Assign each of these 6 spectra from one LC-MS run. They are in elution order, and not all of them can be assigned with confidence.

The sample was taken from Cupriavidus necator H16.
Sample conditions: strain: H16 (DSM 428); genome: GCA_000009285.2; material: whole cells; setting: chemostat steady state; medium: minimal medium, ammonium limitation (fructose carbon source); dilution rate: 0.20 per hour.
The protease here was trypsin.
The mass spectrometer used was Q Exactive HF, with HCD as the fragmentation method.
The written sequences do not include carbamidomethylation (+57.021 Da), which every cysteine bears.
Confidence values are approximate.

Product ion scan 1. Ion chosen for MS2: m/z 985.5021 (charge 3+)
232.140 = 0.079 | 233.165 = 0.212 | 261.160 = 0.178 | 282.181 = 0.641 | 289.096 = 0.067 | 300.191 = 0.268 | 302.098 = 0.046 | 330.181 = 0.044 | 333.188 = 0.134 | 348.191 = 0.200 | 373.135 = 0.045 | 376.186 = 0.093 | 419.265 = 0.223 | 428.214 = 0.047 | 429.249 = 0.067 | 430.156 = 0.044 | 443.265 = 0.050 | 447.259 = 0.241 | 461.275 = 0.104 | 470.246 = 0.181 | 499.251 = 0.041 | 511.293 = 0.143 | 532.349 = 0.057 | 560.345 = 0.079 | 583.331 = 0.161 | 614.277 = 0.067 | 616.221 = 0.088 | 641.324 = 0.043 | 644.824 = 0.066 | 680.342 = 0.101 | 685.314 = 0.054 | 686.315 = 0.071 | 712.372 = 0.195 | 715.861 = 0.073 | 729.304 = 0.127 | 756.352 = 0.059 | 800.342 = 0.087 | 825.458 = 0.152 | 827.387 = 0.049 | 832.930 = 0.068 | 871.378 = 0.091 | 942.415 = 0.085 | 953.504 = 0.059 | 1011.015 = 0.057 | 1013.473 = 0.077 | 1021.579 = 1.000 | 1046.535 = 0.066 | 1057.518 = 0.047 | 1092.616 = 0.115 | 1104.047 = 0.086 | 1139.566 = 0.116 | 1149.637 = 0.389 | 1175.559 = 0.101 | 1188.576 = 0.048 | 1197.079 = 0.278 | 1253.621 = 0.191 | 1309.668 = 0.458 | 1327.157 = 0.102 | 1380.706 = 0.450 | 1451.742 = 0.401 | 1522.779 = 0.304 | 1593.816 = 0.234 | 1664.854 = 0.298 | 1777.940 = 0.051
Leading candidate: VSLFIDADADQIAAAAACGAPVIELHTGR at M+2 (prob. 0.99)
Theoretical neutral mass: 2951.4811 Da
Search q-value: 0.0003
Peak identities: {"232.140": "y(2)", "333.188": "y(3)", "470.246": "y(4)", "583.331": "y(5)", "712.372": "y(6)", "825.458": "y(7)", "1021.579": "y(9)", "511.293": "y(9)^2", "1092.616": "y(10)", "1149.637": "y(11)", "1309.668": "y(12)", "1380.706": "y(13)", "1451.742": "y(14)", "1522.779": "y(15)", "1593.816": "y(16)", "1664.854": "y(17)", "832.930": "y(17)^2", "1777.940": "y(18)", "953.504": "y(19)^2", "1011.015": "y(20)^2", "1046.535": "y(21)^2", "1104.047": "y(22)^2", "1139.566": "y(23)^2", "1197.079": "y(24)^2", "1253.621": "y(25)^2", "1327.157": "y(26)^2", "300.191": "b(3)", "447.259": "b(4)", "560.345": "b(5)", "1175.559": "b(11)", "1188.576": "y(24)-17^2", "282.181": "b(3)-18", "429.249": "b(4)-18", "419.265": "a(4)", "532.349": "a(5)", "233.165": "internal LF-28", "261.160": "internal LF", "289.096": "internal ACG", "302.098": "internal DAD", "330.181": "internal SLF-18", "348.191": "internal SLF", "373.135": "internal DADA", "376.186": "internal FID", "428.214": "internal ADQI", "430.156": "internal DADQ", "461.275": "internal SLFI"}

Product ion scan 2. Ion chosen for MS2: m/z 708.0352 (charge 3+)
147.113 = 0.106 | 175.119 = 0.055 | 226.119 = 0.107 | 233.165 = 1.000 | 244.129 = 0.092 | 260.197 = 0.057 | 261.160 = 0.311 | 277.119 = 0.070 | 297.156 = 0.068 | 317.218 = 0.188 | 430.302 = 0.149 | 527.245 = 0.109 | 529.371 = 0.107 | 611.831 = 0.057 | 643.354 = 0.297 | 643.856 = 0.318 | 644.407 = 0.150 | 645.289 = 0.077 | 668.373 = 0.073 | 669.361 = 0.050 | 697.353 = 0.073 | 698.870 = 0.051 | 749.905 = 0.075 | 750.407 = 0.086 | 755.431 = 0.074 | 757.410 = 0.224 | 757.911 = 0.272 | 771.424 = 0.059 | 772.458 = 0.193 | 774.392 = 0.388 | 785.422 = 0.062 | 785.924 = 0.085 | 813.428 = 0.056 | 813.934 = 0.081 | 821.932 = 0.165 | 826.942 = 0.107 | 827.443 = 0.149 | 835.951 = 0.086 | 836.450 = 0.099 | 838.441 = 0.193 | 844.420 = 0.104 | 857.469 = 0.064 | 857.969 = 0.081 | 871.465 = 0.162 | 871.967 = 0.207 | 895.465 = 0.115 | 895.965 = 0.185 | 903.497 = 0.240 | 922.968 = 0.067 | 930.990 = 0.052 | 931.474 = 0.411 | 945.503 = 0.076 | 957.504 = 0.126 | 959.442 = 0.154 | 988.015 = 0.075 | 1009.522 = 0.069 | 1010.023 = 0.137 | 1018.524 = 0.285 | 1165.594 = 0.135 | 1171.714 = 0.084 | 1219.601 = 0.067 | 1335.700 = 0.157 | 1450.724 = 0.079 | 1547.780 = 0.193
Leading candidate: FLADKPN(deam)GLFDMQDVLGLK (prob. 0.98)
Theoretical neutral mass: 2121.0816 Da
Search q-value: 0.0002
Peak identities: {"147.113": "y(1)", "260.197": "y(2)", "317.218": "y(3)", "430.302": "y(4)", "529.371": "y(5)", "772.458": "y(7)", "903.497": "y(8)", "1018.524": "y(9)", "1165.594": "y(10)", "1335.700": "y(12)", "1450.724": "y(13)", "1547.780": "y(14)", "774.392": "y(14)^2", "838.441": "y(15)^2", "931.474": "y(17)^2", "988.015": "y(18)^2", "261.160": "b(2)", "844.420": "b(8)", "957.504": "b(9)", "1219.601": "b(11)", "755.431": "y(7)-17", "922.968": "y(17)-17^2", "233.165": "a(2)", "244.129": "internal DK", "645.289": "internal PN(deam)GLFD"}

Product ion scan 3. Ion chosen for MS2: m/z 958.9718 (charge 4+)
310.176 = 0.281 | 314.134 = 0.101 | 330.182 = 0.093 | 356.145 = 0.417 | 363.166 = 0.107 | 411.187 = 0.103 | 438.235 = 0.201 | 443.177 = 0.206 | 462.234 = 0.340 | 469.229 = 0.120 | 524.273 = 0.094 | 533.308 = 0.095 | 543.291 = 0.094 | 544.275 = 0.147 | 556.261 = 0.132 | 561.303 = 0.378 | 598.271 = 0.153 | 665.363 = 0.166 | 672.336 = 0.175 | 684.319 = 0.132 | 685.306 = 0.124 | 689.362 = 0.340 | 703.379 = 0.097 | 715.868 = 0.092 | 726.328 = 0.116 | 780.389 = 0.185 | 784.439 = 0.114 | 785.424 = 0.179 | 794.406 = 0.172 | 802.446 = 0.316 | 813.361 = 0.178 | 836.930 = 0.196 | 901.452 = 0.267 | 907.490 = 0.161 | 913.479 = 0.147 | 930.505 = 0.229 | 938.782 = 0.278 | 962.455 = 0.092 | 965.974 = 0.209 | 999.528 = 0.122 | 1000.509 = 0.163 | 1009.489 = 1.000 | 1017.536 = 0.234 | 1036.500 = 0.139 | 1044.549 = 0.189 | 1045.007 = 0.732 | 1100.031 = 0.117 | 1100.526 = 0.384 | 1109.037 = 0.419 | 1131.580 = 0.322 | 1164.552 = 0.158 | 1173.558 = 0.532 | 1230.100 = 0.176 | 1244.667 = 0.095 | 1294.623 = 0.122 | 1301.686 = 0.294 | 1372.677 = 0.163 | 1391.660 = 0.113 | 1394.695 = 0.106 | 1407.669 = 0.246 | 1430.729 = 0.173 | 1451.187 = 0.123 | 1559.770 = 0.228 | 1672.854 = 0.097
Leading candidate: VTFNVQIQSPEELEQASEEIEEGLSHLENIQYK at M+2 (prob. 0.99)
Theoretical neutral mass: 3829.8534 Da
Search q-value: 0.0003
Peak identities: {"310.176": "y(2)", "438.235": "y(3)", "665.363": "y(5)", "794.406": "y(6)", "907.490": "y(7)", "1044.549": "y(8)", "1131.580": "y(9)", "1244.667": "y(10)", "1301.686": "y(11)", "1430.729": "y(12)", "715.868": "y(12)^2", "1559.770": "y(13)", "780.389": "y(13)^2", "1672.854": "y(14)", "836.930": "y(14)^2", "901.452": "y(15)^2", "965.974": "y(16)^2", "1009.489": "y(17)^2", "1045.007": "y(18)^2", "1109.037": "y(19)^2", "1173.558": "y(20)^2", "1230.100": "y(21)^2", "1294.623": "y(22)^2", "1407.669": "y(24)^2", "938.782": "y(24)^3", "1451.187": "y(25)^2", "462.234": "b(4)", "561.303": "b(5)", "689.362": "b(6)", "802.446": "b(7)", "930.505": "b(8)", "1017.536": "b(9)", "1372.677": "b(12)", "533.308": "y(4)-18", "1036.500": "y(18)-17^2", "1100.031": "y(19)-18^2", "1100.526": "y(19)-17^2", "1164.552": "y(20)-18^2", "330.182": "b(3)-18", "543.291": "b(5)-18", "544.275": "b(5)-17", "672.336": "b(6)-17", "784.439": "b(7)-18", "785.424": "b(7)-17", "913.479": "b(8)-17", "999.528": "b(9)-18", "1000.509": "b(9)-17", "314.134": "internal SPE", "356.145": "internal PEE", "363.166": "internal TFN", "443.177": "internal SPEE", "469.229": "internal PEEL", "598.271": "internal PEELE", "726.328": "internal PEELEQ"}

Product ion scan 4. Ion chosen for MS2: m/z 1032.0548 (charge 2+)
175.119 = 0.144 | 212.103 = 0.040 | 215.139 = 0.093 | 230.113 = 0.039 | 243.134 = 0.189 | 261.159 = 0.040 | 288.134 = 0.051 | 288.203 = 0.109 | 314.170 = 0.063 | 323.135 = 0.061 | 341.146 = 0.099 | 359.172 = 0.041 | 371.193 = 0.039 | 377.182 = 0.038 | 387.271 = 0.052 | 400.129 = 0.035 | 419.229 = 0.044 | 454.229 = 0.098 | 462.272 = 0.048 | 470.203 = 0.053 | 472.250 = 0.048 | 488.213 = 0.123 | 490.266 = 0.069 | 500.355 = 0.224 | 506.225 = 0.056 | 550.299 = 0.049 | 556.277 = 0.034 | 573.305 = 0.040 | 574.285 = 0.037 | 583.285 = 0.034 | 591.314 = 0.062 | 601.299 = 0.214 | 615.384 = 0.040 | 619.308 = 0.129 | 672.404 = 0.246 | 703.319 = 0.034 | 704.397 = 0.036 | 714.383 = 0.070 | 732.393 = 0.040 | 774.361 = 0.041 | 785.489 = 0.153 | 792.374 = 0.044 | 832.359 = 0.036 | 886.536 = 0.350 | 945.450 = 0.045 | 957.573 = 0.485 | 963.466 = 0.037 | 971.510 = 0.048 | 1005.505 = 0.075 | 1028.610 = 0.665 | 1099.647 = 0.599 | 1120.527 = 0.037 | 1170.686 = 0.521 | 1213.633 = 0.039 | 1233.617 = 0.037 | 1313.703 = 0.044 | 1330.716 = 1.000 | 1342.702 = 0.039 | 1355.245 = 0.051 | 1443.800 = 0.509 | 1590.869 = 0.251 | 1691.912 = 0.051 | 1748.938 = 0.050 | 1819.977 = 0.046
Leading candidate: IEAGTFLCAAAATLGDLVLR at M+1 (prob. 0.99)
Theoretical neutral mass: 2061.0929 Da
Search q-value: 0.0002
Peak identities: {"175.119": "y(1)", "288.203": "y(2)", "387.271": "y(3)", "500.355": "y(4)", "615.384": "y(5)", "672.404": "y(6)", "785.489": "y(7)", "886.536": "y(8)", "957.573": "y(9)", "1028.610": "y(10)", "1099.647": "y(11)", "1170.686": "y(12)", "1330.716": "y(13)", "1443.800": "y(14)", "1590.869": "y(15)", "1691.912": "y(16)", "1748.938": "y(17)", "1819.977": "y(18)", "243.134": "b(2)", "314.170": "b(3)", "371.193": "b(4)", "619.308": "b(6)", "732.393": "b(7)", "963.466": "b(9)", "454.229": "b(5)-18", "601.299": "b(6)-18", "714.383": "b(7)-18", "945.450": "b(9)-18", "215.139": "a(2)", "591.314": "a(6)", "704.397": "a(7)", "212.103": "internal AGT-18", "230.113": "internal AGT", "261.159": "internal FL", "377.182": "internal AGTF", "419.229": "internal GTFL"}

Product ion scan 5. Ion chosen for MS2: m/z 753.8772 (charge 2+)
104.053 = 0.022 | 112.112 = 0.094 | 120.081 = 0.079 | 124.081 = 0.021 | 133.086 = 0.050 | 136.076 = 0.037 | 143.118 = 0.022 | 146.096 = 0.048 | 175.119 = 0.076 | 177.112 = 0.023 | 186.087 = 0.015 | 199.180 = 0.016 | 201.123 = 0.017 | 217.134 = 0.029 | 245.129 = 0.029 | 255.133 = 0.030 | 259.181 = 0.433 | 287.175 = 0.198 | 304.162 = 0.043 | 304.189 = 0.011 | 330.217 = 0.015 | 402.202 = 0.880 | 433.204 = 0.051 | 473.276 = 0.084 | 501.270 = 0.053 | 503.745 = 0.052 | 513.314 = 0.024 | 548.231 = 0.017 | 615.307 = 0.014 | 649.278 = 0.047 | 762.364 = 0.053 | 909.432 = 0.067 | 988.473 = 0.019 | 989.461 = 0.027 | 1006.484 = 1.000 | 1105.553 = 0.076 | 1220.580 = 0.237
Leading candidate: (+26)-FLDVPFLTDEER (prob. 0.60); else (+26)-FLDVPFITDEER (prob. 0.25)
I/L variants: identical fragment masses.
Peak identities under the best match: {"175.119": "y(1)", "304.162": "y(2)", "433.204": "y(3)", "548.231": "y(4)", "649.278": "y(5)", "762.364": "y(6)", "909.432": "y(7)", "1006.484": "y(8)", "503.745": "y(8)^2", "1105.553": "y(9)", "1220.580": "y(10)", "287.175": "b(2)", "402.202": "b(3)", "501.270": "b(4)", "988.473": "y(8)-18", "989.461": "y(8)-17", "146.096": "a(1)", "259.181": "a(2)", "473.276": "a(4)", "217.134": "internal PF-28", "245.129": "internal PF", "120.081": "immonium F"}

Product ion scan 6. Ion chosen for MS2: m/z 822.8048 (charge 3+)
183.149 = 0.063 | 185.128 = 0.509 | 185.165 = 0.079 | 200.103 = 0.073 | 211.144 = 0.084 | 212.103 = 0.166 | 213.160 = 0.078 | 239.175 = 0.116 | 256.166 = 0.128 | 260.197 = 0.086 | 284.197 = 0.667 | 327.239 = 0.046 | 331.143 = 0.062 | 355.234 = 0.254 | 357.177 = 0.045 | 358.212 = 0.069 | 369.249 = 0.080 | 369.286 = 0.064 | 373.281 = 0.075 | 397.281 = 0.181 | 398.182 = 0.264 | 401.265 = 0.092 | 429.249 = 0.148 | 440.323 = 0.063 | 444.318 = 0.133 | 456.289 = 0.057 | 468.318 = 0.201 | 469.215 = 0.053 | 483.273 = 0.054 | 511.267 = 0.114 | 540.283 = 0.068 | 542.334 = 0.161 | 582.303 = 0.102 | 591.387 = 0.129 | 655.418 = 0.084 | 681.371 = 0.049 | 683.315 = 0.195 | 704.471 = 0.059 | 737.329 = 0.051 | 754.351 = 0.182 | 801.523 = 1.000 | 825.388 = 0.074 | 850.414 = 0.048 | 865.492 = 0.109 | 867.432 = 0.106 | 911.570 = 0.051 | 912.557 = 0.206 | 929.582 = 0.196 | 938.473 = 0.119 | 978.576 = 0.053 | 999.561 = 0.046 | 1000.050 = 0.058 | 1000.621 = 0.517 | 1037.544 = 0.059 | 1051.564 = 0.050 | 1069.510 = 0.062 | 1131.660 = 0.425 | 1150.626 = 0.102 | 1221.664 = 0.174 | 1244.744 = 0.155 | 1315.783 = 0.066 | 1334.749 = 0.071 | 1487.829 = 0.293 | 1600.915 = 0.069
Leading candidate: ALVIAPNWIGDALMAQPLFALLK at M+1 (prob. 0.99)
Theoretical neutral mass: 2464.3916 Da
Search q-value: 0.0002
Peak identities: {"260.197": "y(2)", "373.281": "y(3)", "444.318": "y(4)", "591.387": "y(5)", "704.471": "y(6)", "801.523": "y(7)", "401.265": "y(7)^2", "929.582": "y(8)", "1000.621": "y(9)", "1131.660": "y(10)", "1244.744": "y(11)", "1315.783": "y(12)", "1487.829": "y(14)", "1600.915": "y(15)", "185.128": "b(2)", "284.197": "b(3)", "397.281": "b(4)", "468.318": "b(5)", "865.492": "b(8)", "978.576": "b(9)", "1150.626": "b(11)", "1221.664": "b(12)", "1334.749": "b(13)", "912.557": "y(8)-17", "369.286": "a(4)", "440.323": "a(5)", "183.149": "internal PL-28", "185.165": "internal LV-28", "200.103": "internal AQ", "211.144": "internal PL", "212.103": "internal PN", "213.160": "internal LV", "331.143": "internal MAQ", "357.177": "internal IGDA", "358.212": "internal PLF", "398.182": "internal PNW", "429.249": "internal PLFA", "511.267": "internal PNWI", "542.334": "internal PLFAL", "655.418": "internal PLFALL", "683.315": "internal PNWIGD"}